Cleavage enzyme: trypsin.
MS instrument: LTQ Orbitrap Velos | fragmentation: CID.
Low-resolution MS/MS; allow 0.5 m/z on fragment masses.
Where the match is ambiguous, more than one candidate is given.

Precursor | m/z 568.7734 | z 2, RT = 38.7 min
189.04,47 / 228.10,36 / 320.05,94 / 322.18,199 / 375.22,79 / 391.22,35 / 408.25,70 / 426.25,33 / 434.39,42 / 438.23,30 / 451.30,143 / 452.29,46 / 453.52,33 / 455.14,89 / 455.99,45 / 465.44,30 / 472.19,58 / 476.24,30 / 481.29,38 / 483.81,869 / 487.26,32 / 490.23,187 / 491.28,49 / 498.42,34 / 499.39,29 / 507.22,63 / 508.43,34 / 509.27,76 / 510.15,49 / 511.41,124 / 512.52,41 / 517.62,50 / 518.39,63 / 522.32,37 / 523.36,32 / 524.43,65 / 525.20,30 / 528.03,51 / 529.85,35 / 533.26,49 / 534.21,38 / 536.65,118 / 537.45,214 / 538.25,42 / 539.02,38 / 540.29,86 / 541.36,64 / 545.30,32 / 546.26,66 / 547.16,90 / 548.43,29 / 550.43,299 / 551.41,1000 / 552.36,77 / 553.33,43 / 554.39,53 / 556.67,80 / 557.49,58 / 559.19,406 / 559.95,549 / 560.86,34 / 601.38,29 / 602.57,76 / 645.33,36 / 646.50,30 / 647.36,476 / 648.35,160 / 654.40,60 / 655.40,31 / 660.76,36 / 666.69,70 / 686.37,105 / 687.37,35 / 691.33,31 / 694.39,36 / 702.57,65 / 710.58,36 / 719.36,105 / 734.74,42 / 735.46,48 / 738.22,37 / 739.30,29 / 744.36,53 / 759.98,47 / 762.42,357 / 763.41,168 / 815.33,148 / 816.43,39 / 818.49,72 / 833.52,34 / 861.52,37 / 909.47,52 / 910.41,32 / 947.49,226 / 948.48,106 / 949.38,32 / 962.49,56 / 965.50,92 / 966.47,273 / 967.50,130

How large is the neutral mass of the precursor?
The expression (m/z − 1.00728) × 2 evaluates to 1135.532 Da.

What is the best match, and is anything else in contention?
GIGM(ox)DPVEFR 0.99

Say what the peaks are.
- 322.18: y2 +FR
- 451.30: y3 +E
- 550.43: y4 +V
- 647.36: y5 +P
- 762.42: y6 +D
- 909.47: y7 +M(ox)
- 455.14: y7++
- 966.47: y8 +G
- 483.81: y8++
- 540.29: y9++ +I
- 228.10: b3 +GIG
- 375.22: b4 +M(ox)
- 490.23: b5 +D
- 686.37: b7 +PV
- 815.33: b8 +E
- 962.49: b9 +F
- 533.26: y4-NH3
- 744.36: y6-H2O
- 472.19: b5-H2O
- 559.95: prec-H2O++
- 452.29: y3 M+1
- 491.28: b5 M+1
- 648.35: y5 M+1
- 687.37: b7 M+1
- 763.41: y6 M+1
- 816.43: b8 M+1
- 910.41: y7 M+1
- 967.50: y8 M+1

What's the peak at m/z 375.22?
m/z 375.22 = b4; the first 4 residues (GIGM), charge 1+.